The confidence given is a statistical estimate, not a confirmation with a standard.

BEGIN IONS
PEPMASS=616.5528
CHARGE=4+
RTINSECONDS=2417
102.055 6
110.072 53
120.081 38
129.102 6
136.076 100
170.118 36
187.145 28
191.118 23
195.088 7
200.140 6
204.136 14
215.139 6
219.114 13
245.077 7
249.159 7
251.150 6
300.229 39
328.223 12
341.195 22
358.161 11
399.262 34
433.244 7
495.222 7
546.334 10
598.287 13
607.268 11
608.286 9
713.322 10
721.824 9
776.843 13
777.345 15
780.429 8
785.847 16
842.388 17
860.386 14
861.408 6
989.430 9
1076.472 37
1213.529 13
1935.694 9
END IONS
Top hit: K(+86.04)LAFAYLEDLHSEFDEQHGK (90%)
Precursor mass error: +2.7 ppm
Source protein: Vesicle-trafficking protein SEC22b (Sec22b, O08547)
Protein's organism: Mus musculus
Precursor neutral mass: 2462.182 Da
Assignments:
204.14	y2 +GK
341.20	y3 +H
598.29	y5 +EQ
713.32	y6 +D
860.39	y7 +F
989.43	y8 +E
495.22	y8 2+
1076.47	y9 +S
1213.53	y10 +H
607.27	y10 2+
785.85	y13 2+ +EDL
842.39	y14 2+ +L
328.22	b2 +K(+86.04)L
399.26	b3 +A
546.33	b4 +F
780.43	b6 +AY
129.10	y1-H2O
776.84	y13-H2O 2+
187.15	a1
300.23	a2
191.12	internal AF-CO
195.09	internal HG
219.11	internal AF
245.08	internal ED
251.15	internal LH
358.16	internal LED
102.06	Imm-E
110.07	Imm-H
120.08	Imm-F
136.08	Imm-Y
777.35	y13-H2O 2+ isotope

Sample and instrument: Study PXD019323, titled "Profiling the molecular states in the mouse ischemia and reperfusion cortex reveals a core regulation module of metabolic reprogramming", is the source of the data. Sample organism: Mus musculus. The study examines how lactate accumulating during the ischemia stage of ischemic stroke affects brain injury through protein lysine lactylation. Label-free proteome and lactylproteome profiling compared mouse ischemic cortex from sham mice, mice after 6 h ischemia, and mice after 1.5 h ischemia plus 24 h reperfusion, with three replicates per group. The peptides come from proteins digested with trypsin. Instrument: Q Exactive Plus; fragmentation: HCD.